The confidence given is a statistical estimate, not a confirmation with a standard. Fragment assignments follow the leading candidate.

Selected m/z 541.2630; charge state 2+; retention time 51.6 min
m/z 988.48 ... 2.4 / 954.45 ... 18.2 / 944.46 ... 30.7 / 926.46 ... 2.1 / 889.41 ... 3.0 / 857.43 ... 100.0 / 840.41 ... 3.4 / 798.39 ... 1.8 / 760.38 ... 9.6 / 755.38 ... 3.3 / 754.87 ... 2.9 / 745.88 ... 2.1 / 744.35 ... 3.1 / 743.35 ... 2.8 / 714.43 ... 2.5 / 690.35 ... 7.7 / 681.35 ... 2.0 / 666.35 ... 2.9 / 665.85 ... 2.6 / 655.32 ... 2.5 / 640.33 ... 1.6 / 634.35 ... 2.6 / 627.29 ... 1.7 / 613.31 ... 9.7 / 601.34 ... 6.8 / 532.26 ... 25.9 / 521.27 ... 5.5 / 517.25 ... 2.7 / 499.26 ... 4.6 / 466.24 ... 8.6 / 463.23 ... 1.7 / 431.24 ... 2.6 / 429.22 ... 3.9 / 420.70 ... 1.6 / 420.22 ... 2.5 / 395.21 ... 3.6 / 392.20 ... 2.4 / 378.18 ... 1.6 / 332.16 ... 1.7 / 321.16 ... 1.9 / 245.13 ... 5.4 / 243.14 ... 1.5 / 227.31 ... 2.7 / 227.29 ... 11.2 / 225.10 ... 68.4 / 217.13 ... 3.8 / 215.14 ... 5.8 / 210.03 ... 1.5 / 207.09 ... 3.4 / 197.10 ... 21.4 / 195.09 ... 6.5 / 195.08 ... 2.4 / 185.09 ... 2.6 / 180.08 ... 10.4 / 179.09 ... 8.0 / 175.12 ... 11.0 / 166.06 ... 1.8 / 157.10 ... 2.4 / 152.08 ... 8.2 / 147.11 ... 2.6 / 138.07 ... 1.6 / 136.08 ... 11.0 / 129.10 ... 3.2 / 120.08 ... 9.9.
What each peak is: y1 = 175.12, y3 = 395.21, y4 = 466.24, y5 = 613.31, y6 = 760.38, y7 = 857.43, y7(2+) = 429.22, y8 = 944.46, b2 = 225.10, b7 = 744.35, y2-NH3 = 321.16, y3-NH3 = 378.18, y6-NH3 = 743.35, y7-NH3 = 840.41, y8-H2O = 926.46, b2-H2O = 207.09, a2 = 197.10, precursor-H2O(2+) = 532.26, internal SP-CO = 157.10, internal SP = 185.09, internal PF-CO = 217.13, internal PF = 245.13, internal SPF = 332.16, internal PFF = 392.20, internal PFFA = 463.23, imm. F = 120.08, imm. Y = 136.08
Leading candidate: HSPFFAGYR
Certainty: confident, 99%
Calculated mass: 1080.5141 Da; Precursor mass error: -2.5 ppm; Matched intensity: 70%; Cleavages seen: 8 of 8; Observed mass: 1080.511 Da

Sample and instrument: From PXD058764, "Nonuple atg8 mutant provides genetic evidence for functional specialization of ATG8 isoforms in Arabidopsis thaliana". Sample origin: Arabidopsis thaliana. Digestion of the proteins employed trypsin. Spectra from Orbitrap Exploris 480, fragmentation method HCD.